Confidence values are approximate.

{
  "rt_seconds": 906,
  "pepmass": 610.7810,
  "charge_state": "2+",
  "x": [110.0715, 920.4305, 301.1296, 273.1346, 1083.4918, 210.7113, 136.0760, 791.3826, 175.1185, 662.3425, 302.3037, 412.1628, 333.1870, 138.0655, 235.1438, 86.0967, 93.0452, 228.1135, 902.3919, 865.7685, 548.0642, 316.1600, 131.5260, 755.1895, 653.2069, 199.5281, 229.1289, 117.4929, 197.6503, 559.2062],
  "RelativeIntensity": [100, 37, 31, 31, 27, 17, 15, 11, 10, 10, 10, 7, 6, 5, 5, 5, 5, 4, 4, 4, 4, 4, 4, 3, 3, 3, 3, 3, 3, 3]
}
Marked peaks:
  175.12 y1+
  333.19 y3+
  662.34 y6+
  791.38 y7+
  920.43 y8+
  1083.49 y9+
  301.13 b2+
  559.21 b4+
  229.13 y2-NH3+
  316.16 y3-NH3+
  412.16 b3-H2O+
  273.13 a2+
  86.10 immonium L/I
  110.07 immonium H
  136.08 immonium Y
Peptide: HYEESLESAR - 99%
Chemical formula: C51H77N15O20 | Calculated mass: 1219.5469 Da | Precursor error: +0.4 ppm | Explained intensity: 80% | Bond coverage: 6 of 9 | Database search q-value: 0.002 | Residues the ladder does not order: S5-E7, S8-A9

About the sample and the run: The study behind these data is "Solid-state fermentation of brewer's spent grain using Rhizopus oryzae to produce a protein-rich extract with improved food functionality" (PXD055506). Species listed for the study: Hordeum vulgare and Rhizopus arrhizus. Conditions of this sample: treatment: solid-state fermentation with Rhizopus oryzae; material: brewer's spent grain. Proteolysis was carried out with trypsin. The instrument was Q Exactive HF, and the fragmentation method was HCD.